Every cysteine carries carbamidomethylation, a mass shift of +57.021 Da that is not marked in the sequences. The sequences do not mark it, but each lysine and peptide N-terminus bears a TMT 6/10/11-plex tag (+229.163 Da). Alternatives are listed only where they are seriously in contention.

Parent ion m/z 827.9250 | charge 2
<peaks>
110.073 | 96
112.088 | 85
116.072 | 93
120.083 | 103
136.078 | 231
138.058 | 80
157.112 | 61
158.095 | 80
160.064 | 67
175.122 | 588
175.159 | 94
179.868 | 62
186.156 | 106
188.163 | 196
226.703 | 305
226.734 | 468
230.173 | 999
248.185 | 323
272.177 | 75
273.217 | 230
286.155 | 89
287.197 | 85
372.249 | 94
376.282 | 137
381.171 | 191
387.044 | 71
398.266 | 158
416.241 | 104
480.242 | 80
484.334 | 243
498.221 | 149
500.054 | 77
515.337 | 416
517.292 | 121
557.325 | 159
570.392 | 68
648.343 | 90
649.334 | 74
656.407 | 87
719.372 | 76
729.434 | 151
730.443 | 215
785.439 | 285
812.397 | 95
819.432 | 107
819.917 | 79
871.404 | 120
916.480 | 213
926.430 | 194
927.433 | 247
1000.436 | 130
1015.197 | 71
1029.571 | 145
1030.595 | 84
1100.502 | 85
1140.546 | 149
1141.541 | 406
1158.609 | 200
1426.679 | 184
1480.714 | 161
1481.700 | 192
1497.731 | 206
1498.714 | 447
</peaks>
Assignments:
| m/z | ion |
|---|---|
| 112.088 | Imm-R-NH3 |
| 136.078 | Imm-Y |
| 157.112 | y1-H2O |
| 158.095 | y1-NH3 |
| 175.122 | y1 |
| 230.173 | intact tag |
| 286.155 | y2-NH3 |
| 287.197 | b1 |
| 416.241 | b2 |
| 515.337 | y4 |
| 517.292 | b3 |
| 648.343 | b4 |
| 729.434 | y6 |
| 819.432 | p-NH3^2 |
| 926.430 | b6 |
| 1140.546 | b8 |
Candidate sequences:
- GETMYDVDLVQR (confidence 0.99)
Formula: C68[13C]4H116N17[15N]O24S | Calculated monoisotopic mass: 1653.8235 Da | Share of listed intensity explained: 32% | Backbone bonds with an ion: 7 of 11 | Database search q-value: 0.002 | Neutral mass: 1653.835 Da

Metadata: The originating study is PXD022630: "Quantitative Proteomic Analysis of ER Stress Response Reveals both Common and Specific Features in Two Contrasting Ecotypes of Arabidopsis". Species: Arabidopsis thaliana. Conditions of this sample: material: whole seedlings. Proteins were subjected to digestion with trypsin. Spectra from Q Exactive, fragmentation method HCD.